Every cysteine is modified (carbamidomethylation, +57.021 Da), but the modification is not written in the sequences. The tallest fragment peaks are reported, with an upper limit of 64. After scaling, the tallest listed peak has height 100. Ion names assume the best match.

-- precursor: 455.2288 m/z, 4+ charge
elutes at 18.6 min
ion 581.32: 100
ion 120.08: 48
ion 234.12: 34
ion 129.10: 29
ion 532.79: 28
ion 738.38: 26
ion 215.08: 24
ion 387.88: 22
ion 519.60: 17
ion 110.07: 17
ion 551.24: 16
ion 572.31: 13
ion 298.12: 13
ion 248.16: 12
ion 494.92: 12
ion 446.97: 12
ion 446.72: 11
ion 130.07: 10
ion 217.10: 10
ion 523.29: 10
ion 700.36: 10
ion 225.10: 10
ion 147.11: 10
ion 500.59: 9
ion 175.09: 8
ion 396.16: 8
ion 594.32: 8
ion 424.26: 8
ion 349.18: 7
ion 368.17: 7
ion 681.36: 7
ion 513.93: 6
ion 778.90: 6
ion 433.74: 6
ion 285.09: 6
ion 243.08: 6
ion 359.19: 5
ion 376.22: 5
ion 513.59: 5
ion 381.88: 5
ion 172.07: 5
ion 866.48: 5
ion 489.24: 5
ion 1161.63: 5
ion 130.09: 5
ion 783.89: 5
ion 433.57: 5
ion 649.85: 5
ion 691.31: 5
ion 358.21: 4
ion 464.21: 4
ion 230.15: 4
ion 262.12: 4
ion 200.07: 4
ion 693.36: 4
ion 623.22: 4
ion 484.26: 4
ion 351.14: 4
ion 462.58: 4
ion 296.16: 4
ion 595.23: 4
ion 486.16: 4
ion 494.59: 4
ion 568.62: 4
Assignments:
147.11 y1 +K
248.16 y2 +T
376.22 y3 +Q
523.29 y4 +F
594.32 y5 +A
681.36 y6 +S
738.38 y7 +G
866.48 y8 +K
433.74 y8^2
484.26 y9^2 +T
532.79 y10^2 +P
1161.63 y11 +P
581.32 y11^2
387.88 y11^3
649.85 y12^2 +H
433.57 y12^3
693.36 y13^2 +S
462.58 y13^3
500.59 y14^3 +N
778.90 y15^2 +G
519.60 y15^3
568.62 y16^3 +F
262.12 b2 +NF
129.10 y1-H2O
130.09 y1-NH3
230.15 y2-H2O
358.21 y3-H2O
359.19 y3-NH3
572.31 y11-H2O^2
234.12 a2
172.07 GN internal
225.10 SH internal
296.16 PPT internal
396.16 GNSH internal
424.26 PPTK internal
110.07 Imm-H
120.08 Imm-F
First choice: NFGNSHPPTKGSAFQTK, probability 99%
Mods: none; Precursor error: +0.2 ppm; Matched intensity: 70%; Stretches of unproven order: none

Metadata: Conditions of this sample: run type: standard. Ion dissociation was performed by HCD. Material: synthetic peptides.